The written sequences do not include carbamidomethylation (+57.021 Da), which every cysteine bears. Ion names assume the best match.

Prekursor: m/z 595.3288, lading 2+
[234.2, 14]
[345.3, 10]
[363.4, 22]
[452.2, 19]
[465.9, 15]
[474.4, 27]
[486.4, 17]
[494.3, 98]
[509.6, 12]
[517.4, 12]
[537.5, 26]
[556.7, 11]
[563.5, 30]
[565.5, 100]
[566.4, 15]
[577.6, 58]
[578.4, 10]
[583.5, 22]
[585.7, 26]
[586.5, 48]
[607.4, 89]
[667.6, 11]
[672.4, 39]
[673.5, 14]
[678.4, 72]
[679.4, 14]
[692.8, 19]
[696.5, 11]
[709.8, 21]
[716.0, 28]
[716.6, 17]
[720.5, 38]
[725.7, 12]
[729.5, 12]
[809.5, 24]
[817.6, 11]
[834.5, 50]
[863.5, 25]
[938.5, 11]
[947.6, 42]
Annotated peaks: y_2 +SK = 234.2 | y_3 +E = 363.4 | y_4 +M = 494.3 | y_5 +I = 607.4 | y_6 +L = 720.5 | y_7 +N = 834.5 | y_8 +L = 947.6 | y_8++ = 474.4 | b_5 = 583.5 | b_6 +I = 696.5 | y_3-H2O = 345.3 | b_5-H2O = 565.5 | b_6-H2O = 678.4 | b_7-H2O = 809.5 | b_8-H2O = 938.5 | p-H2O++ = 586.5 | b_6-H2O iso1 = 679.4
Candidate: EILNLIMESK - firm
Monoisotopic mass: 1188.6424 Da | Precursor mass error: +0.5 ppm | Explained intensity: 60% | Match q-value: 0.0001

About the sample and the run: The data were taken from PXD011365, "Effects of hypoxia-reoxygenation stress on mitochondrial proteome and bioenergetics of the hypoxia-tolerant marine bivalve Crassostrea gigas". Biological source: Magallana gigas. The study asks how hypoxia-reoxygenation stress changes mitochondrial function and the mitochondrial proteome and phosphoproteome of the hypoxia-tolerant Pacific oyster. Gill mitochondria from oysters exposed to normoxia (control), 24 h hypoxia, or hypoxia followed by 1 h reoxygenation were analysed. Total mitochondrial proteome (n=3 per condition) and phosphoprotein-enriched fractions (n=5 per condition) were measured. Gill mitochondria isolated; total proteins separated by 1D PAGE and in-gel trypsin digested (LTQ Orbitrap Classic), or phosphoproteins enriched with Pro-Q Diamond, short 1D PAGE cleanup, in-gel digestion, StageTips; C18 nanoLC, data-dependent CID MS/MS on LTQ Orbitrap Velos. Sample conditions: material: gill mitochondria; extract: phosphoprotein-enriched mitochondrial proteins. Protease used: trypsin. Fragment masses are of low resolution, good to about 0.5 m/z.